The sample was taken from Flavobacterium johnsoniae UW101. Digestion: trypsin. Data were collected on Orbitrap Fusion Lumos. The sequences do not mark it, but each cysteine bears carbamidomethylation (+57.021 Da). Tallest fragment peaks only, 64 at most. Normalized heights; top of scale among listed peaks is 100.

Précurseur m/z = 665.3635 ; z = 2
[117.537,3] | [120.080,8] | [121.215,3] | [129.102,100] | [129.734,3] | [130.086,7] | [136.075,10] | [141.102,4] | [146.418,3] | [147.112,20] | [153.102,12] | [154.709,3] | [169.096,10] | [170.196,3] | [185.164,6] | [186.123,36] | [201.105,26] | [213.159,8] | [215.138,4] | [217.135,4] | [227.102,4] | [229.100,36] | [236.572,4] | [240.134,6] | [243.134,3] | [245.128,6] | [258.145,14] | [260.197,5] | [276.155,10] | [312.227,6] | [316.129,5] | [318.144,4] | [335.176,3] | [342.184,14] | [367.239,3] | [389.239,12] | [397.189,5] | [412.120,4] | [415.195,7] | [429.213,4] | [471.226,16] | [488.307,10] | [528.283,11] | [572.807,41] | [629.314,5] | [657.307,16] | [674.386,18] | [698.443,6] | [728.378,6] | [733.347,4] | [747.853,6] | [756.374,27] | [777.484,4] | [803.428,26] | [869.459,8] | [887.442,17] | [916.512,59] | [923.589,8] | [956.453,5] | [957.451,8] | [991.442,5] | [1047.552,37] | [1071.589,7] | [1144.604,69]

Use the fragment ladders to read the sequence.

Taking the precursor at m/z 665.3635 with its charge of 2+, we get a neutral mass of 1328.712 Da.

Starting from water plus a proton (19.018), the y series reads from the C-terminus:
y1 147.112: +128.094 = K
y2 276.155: +129.043 = E
y3 389.239: +113.084 = L/I
y4 488.307: +99.068 = V
y5 674.386: +186.079 = W
y6 803.428: +129.042 = E
y7 916.512: +113.084 = L/I
y8 1047.552: +131.040 = M
y9 1144.604: +97.052 = P
Delta (MH+ - last y): 185.12 = a mass that would fit G + K

Combined: <gap 185.12>PMLEWVLEK. These steps give only the mass of each gap. Each L may be isoleucine.

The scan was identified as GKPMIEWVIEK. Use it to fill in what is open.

185.12 = GK (calculated 185.116)
Calculated mass 1328.716 Da; observed 1328.712 Da.

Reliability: 99%
Labelled peaks: 129.102 [y1-H2O]; 1144.604 [y9]; 916.512 [y7]; 572.807 [y9++]; 1047.552 [y8]; 229.100 [int PM]; 186.123 [b2]; 756.374 [int PMIEWV]; 201.105 [int PM-CO]; 803.428 [y6]; 147.112 [y1]; 674.386 [y5]; 657.307 [int PMIEW]; 471.226 [int PMIE]; 258.145 [y2-H2O]; 342.184 [int PMI]; 389.239 [y3]; 528.283 [int IEWV]; 488.307 [y4]; 169.096 [b2-NH3]; 276.155 [y2]; 213.159 [int VI]; 415.195 [int EWV]; 130.086 [y1-NH3]; 185.164 [int VI-CO]; 397.189 [b4-NH3]; 316.129 [int EW]; 429.213 [int IEW]; 215.138 [int IE-CO]; 243.134 [int IE]